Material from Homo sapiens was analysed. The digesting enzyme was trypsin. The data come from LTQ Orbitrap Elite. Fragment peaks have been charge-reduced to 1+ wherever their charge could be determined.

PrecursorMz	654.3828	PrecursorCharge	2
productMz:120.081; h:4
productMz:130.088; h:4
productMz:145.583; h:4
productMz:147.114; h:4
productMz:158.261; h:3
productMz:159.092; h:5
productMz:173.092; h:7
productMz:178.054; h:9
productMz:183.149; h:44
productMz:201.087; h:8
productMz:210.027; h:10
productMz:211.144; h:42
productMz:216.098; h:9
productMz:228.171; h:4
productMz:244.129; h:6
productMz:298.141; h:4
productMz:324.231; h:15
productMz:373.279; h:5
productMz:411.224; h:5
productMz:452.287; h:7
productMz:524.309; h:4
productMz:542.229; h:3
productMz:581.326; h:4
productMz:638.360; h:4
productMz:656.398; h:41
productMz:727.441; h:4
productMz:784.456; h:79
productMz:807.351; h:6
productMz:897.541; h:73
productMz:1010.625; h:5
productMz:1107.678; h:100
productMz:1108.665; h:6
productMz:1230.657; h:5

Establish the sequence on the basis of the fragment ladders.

Given a precursor m/z of 654.3828 and a charge of 2+, the neutral mass equals 1306.751 Da.

y ladder, read from the C-terminal end, beginning with water plus a proton (19.018):
y1 147.114: +128.096 = K
y3 373.279: +226.165 = perhaps L/I + L/I
y? 656.398: +283.119 = a gap consistent with P + W
y? 727.441: +71.043 = A
y? 784.456: +57.015 = G
y? 897.541: +113.085 = L/I
y? 1010.625: +113.084 = L/I
y? 1107.678: +97.053 = P
Step from the final y ion to the whole peptide (MH+): 200.08 = a gap consistent with A + E

The b-ion series, read from the N-terminus, with a start of 1.007 (one proton):
b2 201.087: +200.080 = a gap consistent with A + E
b3 298.141: +97.054 = P
b4 411.224: +113.083 = L/I
b5 524.309: +113.085 = L/I
b6 581.326: +57.017 = G

From these steps alone: <200.080>PLLGA<283.119><226.165>K. Leu and Ile weigh the same, so both are written L.

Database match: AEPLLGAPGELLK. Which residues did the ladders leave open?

- AE: calculated 200.080, observed 200.080
- PGE: calculated 283.117, observed 283.119
- LL: calculated 226.168, observed 226.165
Calculated mass 1306.750 Da; observed 1306.751 Da.

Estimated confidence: almost certain, 99%
Matched peaks: 130.09 -> y1-NH3; 147.11 -> y1; 173.09 -> a2; 183.15 -> int PL-CO; 201.09 -> b2; 211.14 -> int PL; 298.14 -> b3; 324.23 -> int PLL; 373.28 -> y3; 411.22 -> b4; 452.29 -> int PLLGA; 524.31 -> b5; 581.33 -> b6; 656.40 -> y6; 727.44 -> y7; 784.46 -> y8; 897.54 -> y9; 1010.63 -> y10; 1107.68 -> y11